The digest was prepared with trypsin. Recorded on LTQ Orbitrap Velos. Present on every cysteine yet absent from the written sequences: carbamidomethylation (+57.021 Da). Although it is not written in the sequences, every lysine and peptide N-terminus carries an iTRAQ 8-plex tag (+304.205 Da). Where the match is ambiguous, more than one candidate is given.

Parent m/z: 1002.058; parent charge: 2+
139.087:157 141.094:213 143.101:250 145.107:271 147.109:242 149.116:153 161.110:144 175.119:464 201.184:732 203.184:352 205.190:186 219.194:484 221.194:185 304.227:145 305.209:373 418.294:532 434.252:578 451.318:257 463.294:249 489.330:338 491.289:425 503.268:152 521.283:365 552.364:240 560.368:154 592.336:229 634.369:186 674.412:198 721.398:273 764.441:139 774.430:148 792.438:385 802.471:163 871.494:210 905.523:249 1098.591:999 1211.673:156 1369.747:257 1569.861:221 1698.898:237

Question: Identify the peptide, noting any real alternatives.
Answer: ESLSAIPTINQLQER [99%]

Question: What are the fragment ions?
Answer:
y(1) 175.119
b(1) 434.252
b(2)-18 503.268
b(2) 521.283
b(3) 634.369
b(4) 721.398
a(5) 764.441
b(5)-18 774.430
b(5) 792.438
b(6) 905.523
y(9) 1098.591
y(10) 1211.673
y(12) 1369.747
y(14) 1569.861

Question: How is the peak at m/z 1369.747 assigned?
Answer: Ion y(12) is the peak at m/z 1369.747: the last 12 residues (SAIPTINQLQER), charge 1+.

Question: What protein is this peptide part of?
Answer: Tetrapyrrole biosynthesis glutamyl-tRNA reductase dimerisation domain-containing protein (PTTT1_LOCUS26429, A0A8J9TNM5), residues 46 to 60.